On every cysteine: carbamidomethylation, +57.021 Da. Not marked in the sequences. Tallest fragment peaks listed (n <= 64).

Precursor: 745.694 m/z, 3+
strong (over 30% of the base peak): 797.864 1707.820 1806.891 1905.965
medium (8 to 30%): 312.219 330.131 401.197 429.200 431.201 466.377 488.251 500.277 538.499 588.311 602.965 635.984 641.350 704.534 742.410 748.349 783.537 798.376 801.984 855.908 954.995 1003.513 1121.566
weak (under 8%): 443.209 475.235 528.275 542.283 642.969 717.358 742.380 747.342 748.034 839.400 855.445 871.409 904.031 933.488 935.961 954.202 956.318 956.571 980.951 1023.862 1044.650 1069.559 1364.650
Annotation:
  475.235 y4
  588.311 y5 +I
  717.358 y6 +E
  1121.566 y9 +FEK
  1364.650 y11 +EN
  747.342 y12 2+ +E
  797.864 y13 2+ +T
  1707.820 y14 +L
  1806.891 y15 +V
  1905.965 y16 +V
  330.131 b3 +DDV
  429.200 b4 +V
  528.275 b5 +V
  641.350 b6 +L
  742.410 b7 +T
  500.277 a5
Peptide call: DDVVVLTEENFEKEIGQDR
ID confidence: very strong
Alternatives: none
Modified residues: none
Theoretical neutral mass: 2234.0703 Da
Backbone bonds with an ion: 10 of 18
Source protein: protein disulfide-isomerase (LOC104210357, A0A1U7UN03)
Stretches of unproven order: D1-V3, E9-N10, F11-K13, G16-R19

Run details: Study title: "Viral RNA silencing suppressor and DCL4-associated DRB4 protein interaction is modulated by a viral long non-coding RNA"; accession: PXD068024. Origin (species): Nicotiana benthamiana. Conditions of this sample: material: leaf; treatment: TurboID-EYFP-p14 (bait); extract: streptavidin enrichment of biotinylated proteins; dose: 200 µM biotin; time: 40 h post-infiltration plus 6 h biotin; method: timsTOF Pro 2, DDA. Enzyme: trypsin.